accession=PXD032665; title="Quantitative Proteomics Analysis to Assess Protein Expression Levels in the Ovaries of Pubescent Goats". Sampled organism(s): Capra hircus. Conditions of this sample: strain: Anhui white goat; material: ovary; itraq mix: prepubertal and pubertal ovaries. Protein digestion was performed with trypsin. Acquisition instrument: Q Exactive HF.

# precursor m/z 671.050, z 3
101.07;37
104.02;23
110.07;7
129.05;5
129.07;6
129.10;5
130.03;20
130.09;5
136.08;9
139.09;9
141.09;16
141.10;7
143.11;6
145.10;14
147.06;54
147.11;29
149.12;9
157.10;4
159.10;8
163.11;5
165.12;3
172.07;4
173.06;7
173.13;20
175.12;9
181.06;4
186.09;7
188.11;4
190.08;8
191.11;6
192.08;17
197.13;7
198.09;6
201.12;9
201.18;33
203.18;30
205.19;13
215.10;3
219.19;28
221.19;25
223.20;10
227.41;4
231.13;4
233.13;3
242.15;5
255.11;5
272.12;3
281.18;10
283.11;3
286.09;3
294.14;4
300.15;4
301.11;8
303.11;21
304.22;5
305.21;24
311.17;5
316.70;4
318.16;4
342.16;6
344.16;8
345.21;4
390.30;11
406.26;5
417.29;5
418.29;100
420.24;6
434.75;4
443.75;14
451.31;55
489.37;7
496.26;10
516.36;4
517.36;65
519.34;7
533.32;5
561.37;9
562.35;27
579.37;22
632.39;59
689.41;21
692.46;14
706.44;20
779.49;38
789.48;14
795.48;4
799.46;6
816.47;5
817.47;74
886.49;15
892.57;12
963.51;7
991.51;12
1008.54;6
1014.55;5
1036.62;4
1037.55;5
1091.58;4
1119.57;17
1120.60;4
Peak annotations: 418.29 (b(1)), 817.47 (b(5)), 517.36 (b(2)), 632.39 (b(3)), 451.31 (y(1)), 779.49 (y(4)), 101.07 (Q immonium), 562.35 (y(2)-NH3), 579.37 (y(2)), 689.41 (b(4)), 1119.57 (b(7)), 692.46 (y(3)), 789.48 (a(5)), 991.51 (b(6)), 892.57 (y(5)), 390.30 (a(1)), 561.37 (y(2)-H2O), 301.11 (int DGQ), 963.51 (a(6)), 489.37 (a(2)), 799.46 (b(5)-H2O), 272.12 (int VDG)
What it could be:
1) (itraq8)-LVDGQC(pam)QISLQK(itraq8): 0.90
PTMs: an iTRAQ 8-plex tag on the N-terminus, propionamide on C6 and an iTRAQ 8-plex tag on K12; Formula: C73[13C]14H151N23[15N]2O26S; Intensity explained: 45%; Backbone bonds with an ion: 11 of 11; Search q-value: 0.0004; Observed mass: 2010.128 Da